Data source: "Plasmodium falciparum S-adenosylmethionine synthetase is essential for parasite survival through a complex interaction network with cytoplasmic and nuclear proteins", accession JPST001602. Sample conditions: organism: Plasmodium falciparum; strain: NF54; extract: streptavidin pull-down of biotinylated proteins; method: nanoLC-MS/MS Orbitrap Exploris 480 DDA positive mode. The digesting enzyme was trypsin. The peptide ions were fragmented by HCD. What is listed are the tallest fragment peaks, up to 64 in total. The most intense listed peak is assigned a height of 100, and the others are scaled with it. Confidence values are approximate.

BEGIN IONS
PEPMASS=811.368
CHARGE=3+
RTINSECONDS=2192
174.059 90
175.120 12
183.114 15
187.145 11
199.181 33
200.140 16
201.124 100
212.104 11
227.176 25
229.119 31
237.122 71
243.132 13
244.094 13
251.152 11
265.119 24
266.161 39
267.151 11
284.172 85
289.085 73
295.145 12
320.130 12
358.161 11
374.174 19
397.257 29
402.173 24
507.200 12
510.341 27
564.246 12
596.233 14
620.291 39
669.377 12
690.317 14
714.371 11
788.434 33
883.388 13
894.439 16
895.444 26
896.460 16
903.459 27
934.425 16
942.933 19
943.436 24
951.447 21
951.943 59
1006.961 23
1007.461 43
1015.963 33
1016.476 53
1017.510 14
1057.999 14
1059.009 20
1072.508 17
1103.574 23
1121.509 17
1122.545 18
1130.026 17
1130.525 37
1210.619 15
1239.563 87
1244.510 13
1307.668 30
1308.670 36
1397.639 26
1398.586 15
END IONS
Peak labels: y2 = 284.172, y3 = 397.257, y4 = 510.341, y6 = 788.434, y7 = 903.459, y9 = 1103.574, y11 = 1307.668, y16^2 = 951.447, y17^2 = 1015.963, y18^2 = 1072.508, y19^2 = 1130.026, b1 = 174.059, b2 = 289.085, b3 = 402.173, y2-H2O = 266.161, y16-NH3^2 = 942.933, y17-H2O^2 = 1006.961, y17-NH3^2 = 1007.461, y19-NH3^2 = 1121.509, a3 = 374.174, DLE internal = 358.161, y16-NH3^2 13C = 943.436, y19^2 13C = 1130.525, y11 13C = 1308.670
Leading candidate: [Acetyl]-MDLENDNNHGFSLDYDLLHK, 0.99
Formula: C105H154N28O37S | Monoisotopic mass: 2431.0750 Da | Intensity explained: 46% | Bonds covered: 11 of 19